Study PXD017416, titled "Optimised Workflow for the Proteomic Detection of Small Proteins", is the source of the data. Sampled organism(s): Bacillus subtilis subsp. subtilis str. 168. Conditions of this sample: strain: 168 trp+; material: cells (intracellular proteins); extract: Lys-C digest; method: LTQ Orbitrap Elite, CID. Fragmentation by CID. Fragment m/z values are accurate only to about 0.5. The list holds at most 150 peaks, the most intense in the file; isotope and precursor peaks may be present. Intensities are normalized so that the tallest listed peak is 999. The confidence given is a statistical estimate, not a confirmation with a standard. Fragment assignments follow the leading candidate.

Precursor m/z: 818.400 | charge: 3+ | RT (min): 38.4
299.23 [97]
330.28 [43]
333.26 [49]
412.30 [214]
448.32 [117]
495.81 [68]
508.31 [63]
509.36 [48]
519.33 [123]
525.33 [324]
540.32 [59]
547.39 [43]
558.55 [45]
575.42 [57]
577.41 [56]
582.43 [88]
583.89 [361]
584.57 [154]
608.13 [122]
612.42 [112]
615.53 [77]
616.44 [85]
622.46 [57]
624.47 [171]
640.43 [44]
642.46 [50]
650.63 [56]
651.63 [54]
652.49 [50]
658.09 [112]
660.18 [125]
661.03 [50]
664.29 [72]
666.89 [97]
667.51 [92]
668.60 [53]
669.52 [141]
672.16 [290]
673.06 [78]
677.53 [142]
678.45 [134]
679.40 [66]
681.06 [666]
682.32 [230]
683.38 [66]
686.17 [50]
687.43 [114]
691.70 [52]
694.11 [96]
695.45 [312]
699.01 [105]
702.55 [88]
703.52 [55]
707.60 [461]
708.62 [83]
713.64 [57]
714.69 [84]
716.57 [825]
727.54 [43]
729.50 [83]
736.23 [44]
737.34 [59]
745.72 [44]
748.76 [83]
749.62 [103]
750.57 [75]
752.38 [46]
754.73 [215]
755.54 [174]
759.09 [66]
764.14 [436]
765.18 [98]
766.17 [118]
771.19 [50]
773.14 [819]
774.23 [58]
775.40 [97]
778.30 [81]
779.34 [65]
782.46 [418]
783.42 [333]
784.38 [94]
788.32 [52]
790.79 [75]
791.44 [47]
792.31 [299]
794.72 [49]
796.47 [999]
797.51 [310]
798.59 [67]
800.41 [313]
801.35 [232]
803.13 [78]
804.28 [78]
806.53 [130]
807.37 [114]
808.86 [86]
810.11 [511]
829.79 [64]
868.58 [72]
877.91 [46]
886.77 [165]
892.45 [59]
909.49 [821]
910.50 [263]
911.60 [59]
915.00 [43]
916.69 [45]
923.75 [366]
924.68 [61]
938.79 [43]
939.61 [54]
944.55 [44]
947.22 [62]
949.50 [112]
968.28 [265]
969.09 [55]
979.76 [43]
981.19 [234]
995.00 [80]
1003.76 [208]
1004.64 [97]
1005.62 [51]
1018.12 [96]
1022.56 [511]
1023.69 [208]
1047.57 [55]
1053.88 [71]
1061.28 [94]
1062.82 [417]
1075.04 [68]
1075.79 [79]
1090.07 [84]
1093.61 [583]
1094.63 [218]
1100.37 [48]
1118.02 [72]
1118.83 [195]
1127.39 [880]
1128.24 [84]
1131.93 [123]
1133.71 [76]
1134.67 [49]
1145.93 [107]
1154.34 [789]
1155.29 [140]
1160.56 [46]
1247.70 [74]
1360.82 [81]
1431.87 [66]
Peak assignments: [(333.26, "y3 +GEK"), (448.32, "y4 +D"), (519.33, "y5 +A"), (682.32, "y6 +Y"), (796.47, "y7 +N"), (909.49, "y8 +I"), (1022.56, "y9 +L"), (1093.61, "y10 +A"), (583.89, "y16+++"), (923.75, "y17++ +P"), (981.19, "y18++ +D"), (1062.82, "y19++ +Y"), (1127.39, "y20++ +E"), (330.28, "b3 +TVE"), (1133.71, "b10"), (1247.70, "b11 +N"), (624.47, "b11++"), (1360.82, "b12 +I"), (681.06, "b12++"), (1431.87, "b13 +A"), (716.57, "b13++"), (773.14, "b14++ +L"), (886.77, "b16++ +IN"), (968.28, "b17++ +Y"), (1003.76, "b18++ +A"), (1061.28, "b19++ +D"), (1154.34, "b21++ +GE"), (664.29, "y6-H2O"), (892.45, "y8-NH3"), (707.60, "b13-H2O++"), (764.14, "b14-H2O++"), (687.43, "b6-H2O or y13-H2O++"), (683.38, "y6 M+1"), (797.51, "y7 M+1"), (910.50, "y8 M+1"), (1023.69, "y9 M+1"), (1094.63, "y10 M+1"), (1134.67, "b10 M+1")]
Potential peptides: {"TVEYDPNRSANIALINYADGEK": "99%"}
Monoisotopic mass: 2452.1870 Da
Backbone bonds with an ion: 16 of 21
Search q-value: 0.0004
Protein's organism: Bacillus subtilis
Measured neutral mass: 2452.178 Da
Order taken from the database: T1-V2, N7-A10, G20-E21